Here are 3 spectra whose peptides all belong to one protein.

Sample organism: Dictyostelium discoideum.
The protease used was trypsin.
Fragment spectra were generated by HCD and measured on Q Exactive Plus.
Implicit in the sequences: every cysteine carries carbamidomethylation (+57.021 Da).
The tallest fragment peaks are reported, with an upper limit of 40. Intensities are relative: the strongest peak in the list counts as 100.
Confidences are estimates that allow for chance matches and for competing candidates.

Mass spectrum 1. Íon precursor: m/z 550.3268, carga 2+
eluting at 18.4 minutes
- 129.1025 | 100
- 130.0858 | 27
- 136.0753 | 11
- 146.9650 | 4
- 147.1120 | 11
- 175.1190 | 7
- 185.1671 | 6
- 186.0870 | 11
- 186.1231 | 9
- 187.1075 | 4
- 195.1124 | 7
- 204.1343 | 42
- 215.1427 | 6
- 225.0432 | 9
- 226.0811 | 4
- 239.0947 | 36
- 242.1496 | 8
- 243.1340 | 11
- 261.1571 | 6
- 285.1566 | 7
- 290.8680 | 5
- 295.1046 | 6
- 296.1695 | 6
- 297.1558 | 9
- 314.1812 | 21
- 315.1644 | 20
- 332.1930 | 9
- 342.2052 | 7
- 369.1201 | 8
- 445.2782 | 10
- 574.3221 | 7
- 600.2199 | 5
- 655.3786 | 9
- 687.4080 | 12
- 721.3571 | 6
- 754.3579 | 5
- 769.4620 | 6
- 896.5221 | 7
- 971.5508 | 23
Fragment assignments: y1 at 147.11; y2 at 204.13; y3 at 332.19; y4 at 445.28; y5 at 574.32; y6 at 687.41; y9 at 971.55; b2 at 186.12; b3 at 314.18; b6 at 655.38; b8 at 896.52; y1-H2O at 129.10; y1-NH3 at 130.09; y2-NH3 at 187.11; y3-NH3 at 315.16; b3-H2O at 296.17; b3-NH3 at 297.16; internal-GQ at 186.09; internal-IQ at 242.15; internal-LE at 243.13; internal-GQV at 285.16; internal-VLE at 342.21
Best candidate: KGQVLEIQGK
Chance of being right: 99%

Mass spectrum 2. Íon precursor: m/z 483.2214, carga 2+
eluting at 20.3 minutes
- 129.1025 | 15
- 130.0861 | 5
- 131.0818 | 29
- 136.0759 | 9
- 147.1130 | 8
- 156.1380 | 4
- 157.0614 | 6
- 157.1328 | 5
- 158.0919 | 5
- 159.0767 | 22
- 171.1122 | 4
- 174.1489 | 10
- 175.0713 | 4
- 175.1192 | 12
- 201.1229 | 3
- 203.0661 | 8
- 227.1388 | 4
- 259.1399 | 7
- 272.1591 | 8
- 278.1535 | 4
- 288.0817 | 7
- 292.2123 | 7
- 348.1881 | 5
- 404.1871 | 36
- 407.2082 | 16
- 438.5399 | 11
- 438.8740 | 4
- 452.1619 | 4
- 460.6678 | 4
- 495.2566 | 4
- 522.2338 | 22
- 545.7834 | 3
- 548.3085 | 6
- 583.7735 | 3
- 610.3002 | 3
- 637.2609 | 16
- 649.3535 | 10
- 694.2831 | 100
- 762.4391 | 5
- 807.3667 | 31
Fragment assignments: y1 at 175.12; y3 at 407.21; y4 at 522.23; y5 at 637.26; y6 at 694.28; y7 at 807.37; y7^2 at 404.19; b2 at 159.08; b3 at 272.16; y1-NH3 at 158.09; y2-NH3 at 259.14; a2 at 131.08; internal-IG at 171.11; internal-GDD at 288.08
Best candidate: SAIGDDMTR
Chance of being right: 99%

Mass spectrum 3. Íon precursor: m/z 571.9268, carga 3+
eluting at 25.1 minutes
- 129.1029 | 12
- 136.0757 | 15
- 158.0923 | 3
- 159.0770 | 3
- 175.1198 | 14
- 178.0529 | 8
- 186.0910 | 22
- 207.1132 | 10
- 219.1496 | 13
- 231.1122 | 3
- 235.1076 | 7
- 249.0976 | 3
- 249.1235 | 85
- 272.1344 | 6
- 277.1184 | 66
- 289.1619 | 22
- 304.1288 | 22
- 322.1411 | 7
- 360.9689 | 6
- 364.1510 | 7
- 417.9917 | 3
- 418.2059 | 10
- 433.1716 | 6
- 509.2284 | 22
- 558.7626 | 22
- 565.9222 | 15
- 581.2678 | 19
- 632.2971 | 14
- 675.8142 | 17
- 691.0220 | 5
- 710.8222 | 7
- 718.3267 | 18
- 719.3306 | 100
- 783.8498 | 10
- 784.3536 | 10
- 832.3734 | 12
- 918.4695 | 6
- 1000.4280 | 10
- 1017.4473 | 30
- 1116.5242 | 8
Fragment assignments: y1 at 175.12; y2 at 289.16; y3 at 418.21; y4 at 581.27; y5 at 718.33; y6 at 832.37; y8 at 1017.45; y8^2 at 509.23; y9 at 1116.52; y9^2 at 558.76; y10^2 at 632.30; y11^2 at 675.81; y12^2 at 719.33; y13^2 at 783.85; b2 at 277.12; b3 at 364.15; y1-NH3 at 158.09; y2-NH3 at 272.13; y8-NH3 at 1000.43; y12-NH3^2 at 710.82; b4-H2O at 433.17; a2 at 249.12; prec-H2O^3 at 565.92; internal-SF-CO at 207.11; internal-SF at 235.11; internal-SSF-H2O at 304.13; internal-SSF at 322.14; imm(Y) at 136.08; y13^2 M+1 at 784.35
Best candidate: FESSFVGQNHYENR
Chance of being right: 99%

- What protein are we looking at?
  V-type proton ATPase subunit B (vatB, Q76NU1).

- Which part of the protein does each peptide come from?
  KGQVLEIQGK (59-68), SAIGDDMTR (381-389), FESSFVGQNHYENR (435-448).

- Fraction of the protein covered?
  They account for 33 of the protein's 493 residues (7%).